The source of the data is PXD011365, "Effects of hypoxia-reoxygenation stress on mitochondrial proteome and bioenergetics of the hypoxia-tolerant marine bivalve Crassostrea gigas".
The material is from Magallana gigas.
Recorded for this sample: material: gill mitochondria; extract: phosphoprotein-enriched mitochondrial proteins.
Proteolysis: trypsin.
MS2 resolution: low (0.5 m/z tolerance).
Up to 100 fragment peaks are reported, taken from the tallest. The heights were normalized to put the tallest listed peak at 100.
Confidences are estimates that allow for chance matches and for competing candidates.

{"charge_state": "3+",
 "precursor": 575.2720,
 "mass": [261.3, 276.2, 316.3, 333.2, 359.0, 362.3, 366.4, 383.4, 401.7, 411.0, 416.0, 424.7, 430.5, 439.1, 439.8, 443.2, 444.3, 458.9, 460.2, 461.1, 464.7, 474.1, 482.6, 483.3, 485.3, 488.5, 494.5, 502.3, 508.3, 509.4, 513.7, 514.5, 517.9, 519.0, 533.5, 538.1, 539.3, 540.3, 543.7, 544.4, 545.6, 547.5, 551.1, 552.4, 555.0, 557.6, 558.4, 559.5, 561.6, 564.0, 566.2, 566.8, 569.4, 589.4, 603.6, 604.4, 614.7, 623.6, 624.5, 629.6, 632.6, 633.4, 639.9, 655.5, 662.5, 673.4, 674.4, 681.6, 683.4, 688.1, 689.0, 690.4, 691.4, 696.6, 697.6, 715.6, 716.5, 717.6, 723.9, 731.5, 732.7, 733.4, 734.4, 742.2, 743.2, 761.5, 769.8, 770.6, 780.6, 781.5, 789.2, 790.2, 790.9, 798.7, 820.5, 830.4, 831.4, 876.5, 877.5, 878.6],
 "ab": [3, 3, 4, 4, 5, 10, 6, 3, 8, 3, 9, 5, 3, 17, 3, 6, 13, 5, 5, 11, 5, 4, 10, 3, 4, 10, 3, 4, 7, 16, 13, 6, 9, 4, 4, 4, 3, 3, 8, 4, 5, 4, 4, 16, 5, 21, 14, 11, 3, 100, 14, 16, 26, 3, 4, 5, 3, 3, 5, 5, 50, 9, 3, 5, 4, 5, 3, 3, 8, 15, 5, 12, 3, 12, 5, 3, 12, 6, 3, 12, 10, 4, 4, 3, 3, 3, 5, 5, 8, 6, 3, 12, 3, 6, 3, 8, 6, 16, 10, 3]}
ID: QGFQC(cam)QVC(cam)SFVVHK
Posterior probability: 99%
Lower-ranked matches: none
Theoretical neutral mass: 1722.7970 Da
Matched intensity: 27%
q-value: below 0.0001
Neutral mass: 1722.794 Da
Assignments: 333.2 (b3); 383.4 (y3); 439.1 (y7 2+); 444.3 (b4-NH3); 461.1 (b4); 482.6 (y4); 488.5 (y8 2+); 552.4 (y9 2+); 569.4 (prec-H2O 3+); 632.6 (y10 2+); 696.6 (y11 2+); 716.5 (y6); 717.6 (y6 iso1); 780.6 (b13-H2O 2+); 876.5 (y7); 877.5 (y7 iso1)